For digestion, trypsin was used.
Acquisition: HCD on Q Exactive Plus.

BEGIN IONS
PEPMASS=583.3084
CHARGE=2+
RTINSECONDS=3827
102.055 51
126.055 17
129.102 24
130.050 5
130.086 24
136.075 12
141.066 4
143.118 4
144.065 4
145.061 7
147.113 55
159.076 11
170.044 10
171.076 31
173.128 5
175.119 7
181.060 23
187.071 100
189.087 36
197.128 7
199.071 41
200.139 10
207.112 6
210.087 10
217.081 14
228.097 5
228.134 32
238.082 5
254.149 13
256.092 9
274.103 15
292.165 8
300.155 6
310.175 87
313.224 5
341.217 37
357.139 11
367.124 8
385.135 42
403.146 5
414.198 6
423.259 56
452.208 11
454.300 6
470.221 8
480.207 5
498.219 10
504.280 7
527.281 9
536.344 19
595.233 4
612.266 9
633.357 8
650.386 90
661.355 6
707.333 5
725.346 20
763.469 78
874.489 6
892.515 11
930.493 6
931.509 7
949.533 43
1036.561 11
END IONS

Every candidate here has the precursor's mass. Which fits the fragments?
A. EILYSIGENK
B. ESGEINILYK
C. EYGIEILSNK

Selected: B, ESGEINILYK. b and y ions matched: 2 for A, 12 for B and 2 for C.

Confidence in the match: 99%
What each peak is: 102.055 a1 | 129.102 y1-H2O | 130.086 y1-NH3 | 136.075 Imm-Y | 145.061 SG internal | 147.113 y1 | 159.076 GE-CO internal | 187.071 GE internal | 189.087 a2 | 199.071 b2-H2O | 200.139 IN-CO internal | 217.081 b2 | 228.134 IN internal | 256.092 b3-H2O | 274.103 b3 | 292.165 y2-H2O | 300.155 GEI internal | 310.175 y2 | 341.217 INI internal | 385.135 b4-H2O | 403.146 b4 | 414.198 GEIN internal | 423.259 y3 | 454.300 INIL internal | 498.219 b5-H2O | 504.280 NILY internal | 536.344 y4 | 612.266 b6-H2O | 633.357 y5-NH3 | 650.386 y5 | 725.346 b7-H2O | 763.469 y6 | 892.515 y7 | 949.533 y8 | 1036.561 y9